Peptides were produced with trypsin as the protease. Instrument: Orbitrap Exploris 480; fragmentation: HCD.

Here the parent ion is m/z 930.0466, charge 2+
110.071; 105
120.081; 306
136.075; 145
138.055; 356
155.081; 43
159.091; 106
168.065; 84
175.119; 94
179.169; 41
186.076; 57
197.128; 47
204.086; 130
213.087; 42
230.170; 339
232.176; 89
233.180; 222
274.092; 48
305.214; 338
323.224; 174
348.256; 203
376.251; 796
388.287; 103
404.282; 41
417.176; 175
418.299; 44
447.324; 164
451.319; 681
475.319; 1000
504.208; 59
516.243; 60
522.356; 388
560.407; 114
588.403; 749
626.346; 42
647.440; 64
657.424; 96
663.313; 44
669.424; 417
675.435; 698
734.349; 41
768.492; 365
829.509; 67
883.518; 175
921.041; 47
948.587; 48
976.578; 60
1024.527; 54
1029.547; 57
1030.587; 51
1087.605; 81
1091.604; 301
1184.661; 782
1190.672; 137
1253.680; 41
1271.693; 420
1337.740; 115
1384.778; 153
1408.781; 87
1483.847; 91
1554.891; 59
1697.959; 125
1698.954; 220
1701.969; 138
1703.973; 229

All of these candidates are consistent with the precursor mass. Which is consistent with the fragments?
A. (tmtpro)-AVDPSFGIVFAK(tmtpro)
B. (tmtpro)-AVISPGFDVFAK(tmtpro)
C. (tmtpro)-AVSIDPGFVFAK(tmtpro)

Candidate B: (tmtpro)-AVISPGFDVFAK(tmtpro). Tally of matched b and y ions: 12 for A, 21 for B and 14 for C.

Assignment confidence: 99%
Peak annotations:
120.08: imm(F)
155.08: internal PG
305.21: intact tag
348.26: a(1)
376.25: b(1)
417.18: internal PGFD
447.32: a(2)
451.32: y(1)
475.32: b(2)
516.24: internal PGFDV
522.36: y(2)
560.41: a(3)
588.40: b(3)
647.44: a(4)
657.42: b(4)-H2O
663.31: internal PGFDVF
669.42: y(3)
675.44: b(4)
768.49: y(4)
829.51: b(6)
883.52: y(5)
921.04: precursor-H2O^2+
948.59: a(7)
976.58: b(7)
1030.59: y(6)
1087.61: y(7)
1091.60: b(8)
1184.66: y(8)
1190.67: b(9)
1253.68: y(9)-H2O
1271.69: y(9)
1337.74: b(10)
1384.78: y(10)
1408.78: b(11)
1483.85: y(11)